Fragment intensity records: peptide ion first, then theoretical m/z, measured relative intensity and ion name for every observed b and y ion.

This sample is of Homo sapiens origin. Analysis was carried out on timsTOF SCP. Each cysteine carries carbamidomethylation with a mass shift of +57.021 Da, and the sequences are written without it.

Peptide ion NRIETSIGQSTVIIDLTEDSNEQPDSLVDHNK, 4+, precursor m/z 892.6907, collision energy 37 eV
513.278 / 56.4 "b4"
543.781 / 100.0 "b10++"
576.786 / 75.7 "y10++"
614.326 / 43.6 "b5"
756.923 / 40.0 "b14++"
814.436 / 72.9 "b15++"
871.463 / 52.1 "b8"
1085.001 / 62.2 "y19++"
1141.543 / 50.7 "y20++"

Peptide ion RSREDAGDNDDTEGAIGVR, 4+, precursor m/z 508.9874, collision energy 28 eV
274.187 / 24.3 "y2"
331.209 / 34.2 "y3"
358.178 / 44.1 "b6++"
386.688 / 35.1 "b7++"
400.242 / 47.8 "b3"
444.202 / 71.6 "b8++"
444.293 / 44.1 "y4"
501.223 / 52.7 "b9++"
515.330 / 58.1 "y5"
529.284 / 22.1 "b4"
558.737 / 100.0 "b10++"
572.352 / 85.6 "y6"
616.250 / 65.8 "b11++"
644.311 / 28.8 "b5"
666.774 / 62.2 "b12++"
701.394 / 34.7 "y7"
731.295 / 45.9 "b13++"
795.325 / 40.1 "b15++"
802.442 / 4.1 "y8"

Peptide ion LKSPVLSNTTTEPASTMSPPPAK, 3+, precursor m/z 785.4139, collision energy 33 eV
242.186 / 50.3 "b2"
329.218 / 60.0 "b3"
412.255 / 53.7 "y4"
426.271 / 62.3 "b4"
509.308 / 62.3 "y5"
521.301 / 62.3 "b10++"
525.340 / 36.6 "b5"
542.279 / 100.0 "y11++"
571.824 / 74.9 "b11++"
596.340 / 62.3 "y6"
606.800 / 55.4 "y12++"
636.346 / 76.6 "b12++"
638.424 / 22.9 "b6"
758.372 / 52.6 "y15++"
763.907 / 35.4 "b15++"
814.430 / 18.9 "b16++"
828.428 / 15.4 "y8"
839.499 / 14.3 "b8"
915.451 / 45.1 "y18++"
915.460 / 38.3 "y9"
923.467 / 56.0 "b18++"
986.498 / 50.9 "y10"
1041.594 / 38.9 "b10"
1083.550 / 83.4 "y11"
1271.684 / 32.6 "b12"
1439.774 / 31.4 "b14"

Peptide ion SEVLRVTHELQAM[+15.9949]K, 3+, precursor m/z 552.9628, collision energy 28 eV
294.148 / 25.0 "y2"
316.150 / 42.8 "b3"
365.185 / 35.0 "y3"
393.229 / 30.3 "b7++"
429.234 / 28.6 "b4"
436.718 / 43.6 "y7++"
461.759 / 23.2 "b8++"
493.244 / 20.7 "y4"
526.280 / 36.8 "b9++"
582.822 / 35.7 "b10++"
585.336 / 23.2 "b5"
606.328 / 22.1 "y5"
614.827 / 25.0 "y10++"
646.852 / 42.8 "b11++"
671.369 / 23.9 "y11++"
682.370 / 100.0 "b12++"
684.404 / 19.6 "b6"
720.903 / 28.6 "y12++"
735.371 / 29.3 "y6"
755.888 / 36.1 "b13++"
785.424 / 32.9 "y13++"
785.452 / 33.9 "b7"
872.429 / 35.4 "y7"
922.510 / 15.4 "b8"

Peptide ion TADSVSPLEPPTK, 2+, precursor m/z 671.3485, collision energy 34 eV
288.119 / 95.1 "b3"
375.151 / 57.3 "b4"
442.266 / 80.4 "y4"
561.251 / 58.7 "b6"
684.393 / 38.5 "y6"
781.445 / 53.9 "y7"
868.477 / 100.0 "y8"
967.546 / 68.6 "y9"
1054.578 / 42.0 "y10"

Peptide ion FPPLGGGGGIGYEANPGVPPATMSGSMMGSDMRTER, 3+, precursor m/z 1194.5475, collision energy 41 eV
455.265 / 76.3 "b4"
569.308 / 100.0 "b6"
626.330 / 19.8 "b7"
692.351 / 94.1 "y5"
853.457 / 93.1 "b10"
910.478 / 58.4 "b11"
951.431 / 76.3 "y8"
971.418 / 71.3 "y18++"
1202.584 / 97.1 "b13"

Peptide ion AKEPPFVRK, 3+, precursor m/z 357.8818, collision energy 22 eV
372.232 / 100.0 "y6++"
385.216 / 6.6 "b7++"
402.282 / 67.9 "y3"
426.235 / 71.5 "b4"
549.351 / 56.9 "y4"
646.404 / 89.1 "y5"
743.456 / 92.7 "y6"
872.499 / 73.7 "y7"

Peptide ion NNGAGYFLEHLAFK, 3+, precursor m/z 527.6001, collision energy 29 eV
294.181 / 61.2 "y2"
478.302 / 34.5 "y4"
584.313 / 93.1 "y9++"
612.824 / 73.3 "y10++"
615.361 / 62.1 "y5"
648.343 / 100.0 "y11++"
744.404 / 74.1 "y6"
1004.556 / 38.8 "y8"

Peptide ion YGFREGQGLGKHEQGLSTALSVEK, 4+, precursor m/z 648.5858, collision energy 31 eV
276.155 / 42.7 "y2"
327.156 / 72.9 "b5++"
374.216 / 57.8 "y7++"
375.224 / 48.0 "y3"
417.732 / 84.0 "y8++"
419.696 / 55.6 "b7++"
448.206 / 73.8 "b8++"
462.256 / 100.0 "y4"
504.749 / 35.1 "b9++"
524.262 / 39.1 "b4"
575.340 / 84.0 "y5"
631.335 / 40.9 "y12++"
646.377 / 37.8 "y6"
653.304 / 34.7 "b5"
665.836 / 47.1 "b12++"
710.326 / 38.7 "b6"
730.357 / 68.0 "b13++"
747.425 / 52.9 "y7"
792.423 / 48.9 "y15++"
794.387 / 42.7 "b14++"
822.898 / 19.6 "b15++"
834.457 / 46.7 "y8"
838.384 / 19.6 "b7"
848.965 / 20.9 "y16++"
877.476 / 70.2 "y17++"
879.440 / 56.0 "b16++"
895.406 / 41.8 "b8"
947.541 / 23.6 "y9"
970.016 / 59.6 "y19++"
973.479 / 36.5 "b18++"
1004.562 / 22.2 "y10"
1008.998 / 41.8 "b19++"

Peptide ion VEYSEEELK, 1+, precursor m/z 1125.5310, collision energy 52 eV
518.282 / 78.8 "y4"
647.325 / 67.2 "y5"
734.357 / 58.4 "y6"
737.299 / 83.2 "b6"
866.341 / 100.0 "b7"

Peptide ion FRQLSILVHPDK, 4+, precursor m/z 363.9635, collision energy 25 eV
304.177 / 58.6 "b2"
354.706 / 100.0 "y6++"
359.193 / 83.3 "y3"
432.235 / 74.7 "b3"
496.251 / 82.7 "y4"
545.319 / 82.0 "b4"
632.352 / 56.7 "b5"
708.404 / 54.7 "y6"
745.436 / 28.7 "b6"
1306.727 / 36.0 "b11"